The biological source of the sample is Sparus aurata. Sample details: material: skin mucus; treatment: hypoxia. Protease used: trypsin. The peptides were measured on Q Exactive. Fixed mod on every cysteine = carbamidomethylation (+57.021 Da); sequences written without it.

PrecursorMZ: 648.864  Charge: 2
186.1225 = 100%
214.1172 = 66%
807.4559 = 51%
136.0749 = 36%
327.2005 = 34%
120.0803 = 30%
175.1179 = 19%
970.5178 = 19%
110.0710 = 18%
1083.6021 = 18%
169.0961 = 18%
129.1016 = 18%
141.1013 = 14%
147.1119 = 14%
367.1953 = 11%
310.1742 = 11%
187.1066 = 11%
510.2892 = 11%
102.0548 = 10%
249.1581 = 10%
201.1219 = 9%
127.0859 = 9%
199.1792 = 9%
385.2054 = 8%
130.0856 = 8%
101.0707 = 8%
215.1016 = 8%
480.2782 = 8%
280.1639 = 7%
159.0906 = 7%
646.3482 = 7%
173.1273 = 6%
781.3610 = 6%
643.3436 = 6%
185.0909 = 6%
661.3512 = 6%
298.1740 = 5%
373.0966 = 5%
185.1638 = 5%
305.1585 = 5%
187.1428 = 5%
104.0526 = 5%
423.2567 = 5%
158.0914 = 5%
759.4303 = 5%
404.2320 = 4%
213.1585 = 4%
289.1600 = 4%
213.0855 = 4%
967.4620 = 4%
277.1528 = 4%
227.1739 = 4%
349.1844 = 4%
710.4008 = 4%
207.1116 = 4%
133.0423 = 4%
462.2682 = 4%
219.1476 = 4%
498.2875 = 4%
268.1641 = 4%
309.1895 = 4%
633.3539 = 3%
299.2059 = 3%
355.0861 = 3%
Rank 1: NVLYPSISIYK
ID confidence: confident
Lower-ranked matches: none
Mods: none; Chemical formula: C62H97N13O17; Calculated mass: 1295.7125 Da; Explained intensity: 64%; Bonds covered: 8 of 10; Protein's organism: Sparus aurata; Stretches of unproven order: N1-V2, S6-I7
Peak identities:
186.1225,a2
214.1172,b2
807.4559,y7
136.0749,imm(Y)
327.2005,b3
970.5178,y8
1083.6021,y9
129.1016,y1-H2O
147.1119,y1
310.1742,y2
510.2892,y4
249.1581,int(LY-CO)
201.1219,int(SI)
385.2054,int(PSIS)
130.0856,y1-NH3
280.1639,int(PSI-H2O)
173.1273,int(SI-CO)
185.0909,int(PS)
661.3512,int(PSISIY)
298.1740,int(PSI)
185.1638,int(VL-CO)
423.2567,y3
404.2320,y7++
213.1585,int(VL)
277.1528,int(LY)
710.4008,y6
498.2875,int(PSISI)
309.1895,b3-H2O
299.2059,a3